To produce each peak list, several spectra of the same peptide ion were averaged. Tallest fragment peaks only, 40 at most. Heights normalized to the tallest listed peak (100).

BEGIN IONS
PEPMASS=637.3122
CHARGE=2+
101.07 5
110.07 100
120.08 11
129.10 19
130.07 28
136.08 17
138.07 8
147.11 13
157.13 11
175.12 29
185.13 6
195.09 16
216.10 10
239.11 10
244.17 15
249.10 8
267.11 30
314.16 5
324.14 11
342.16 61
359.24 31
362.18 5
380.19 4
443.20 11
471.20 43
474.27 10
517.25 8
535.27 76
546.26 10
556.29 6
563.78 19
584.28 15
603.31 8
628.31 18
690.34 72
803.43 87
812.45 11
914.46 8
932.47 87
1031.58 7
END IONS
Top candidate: FGHEISEDALR [very strong]
Cleavages seen: 9 of 10
Protein: Putative dehydratase subunit YjiM (yjiM, P39384)
Protein's organism: Escherichia coli
Identified fragments: {"immonium H": 110.07, "immonium F": 120.08, "internal-AL-CO": 157.13, "y1+": 175.12, "internal-AL": 185.13, "internal-GH": 195.09, "internal-HE-CO": 239.11, "internal-HE-H2O": 249.10, "internal-HE": 267.11, "a3+": 314.16, "b3+": 342.16, "y3+": 359.24, "internal-HEI-H2O": 362.18, "internal-HEI": 380.19, "a4+": 443.20, "b4+": 471.20, "y4+": 474.27, "y9++": 535.27, "a5+": 556.29, "y10++": 563.78, "b5+": 584.28, "y5+": 603.31, "prec-H2O++": 628.31, "y6+": 690.34, "y7+": 803.43, "y8-H2O+": 914.46, "y8+": 932.47}

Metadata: The specimen is from Escherichia coli. Precursors were fragmented using HCD.